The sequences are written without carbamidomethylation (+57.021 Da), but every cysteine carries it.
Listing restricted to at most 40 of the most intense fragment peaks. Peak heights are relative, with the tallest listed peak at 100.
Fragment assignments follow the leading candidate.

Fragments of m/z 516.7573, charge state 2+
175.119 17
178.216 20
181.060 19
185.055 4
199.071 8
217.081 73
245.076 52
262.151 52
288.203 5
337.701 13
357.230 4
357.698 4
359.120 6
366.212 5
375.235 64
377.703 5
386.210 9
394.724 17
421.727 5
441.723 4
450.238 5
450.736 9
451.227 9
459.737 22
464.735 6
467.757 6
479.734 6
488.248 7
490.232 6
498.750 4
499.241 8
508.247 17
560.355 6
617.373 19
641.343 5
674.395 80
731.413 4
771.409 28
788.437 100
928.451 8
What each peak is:
m/z 617.373: y5
m/z 674.395: y6 +G
m/z 337.701: y6^2
m/z 731.413: y7 +G
m/z 366.212: y7^2
m/z 788.437: y8 +G
m/z 394.724: y8^2
m/z 245.076: b2 +ED
m/z 359.120: b4 +GG
m/z 357.698: y7-NH3^2
m/z 771.409: y8-NH3
m/z 386.210: y8-NH3^2
m/z 217.081: a2
m/z 508.247: p-NH3^2
ID: EDGGGKDRAK (90%)
PTMs: none; Molecular formula: C40H69N15O17; Theoretical neutral mass: 1031.4996 Da; Mass error: +0.4 ppm; Matched intensity: 58%; Bonds covered: 4 of 9; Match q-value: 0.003; Taxon: Homo sapiens; Observed mass: 1031.500 Da; Residues whose order the peaks leave open: E1-D2, K6-K10

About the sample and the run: Source organism: Homo sapiens. Conditions of this sample: strain: HEK293T; material: cells; genotype: mysterin RING finger and RZ finger mutant (H4014N/H4509A) overexpression; extract: K-ε-GG ubiquitin remnant peptide enrichment. Enzyme: trypsin. For these measurements the instrument was Orbitrap Fusion Lumos and fragmentation was done by HCD.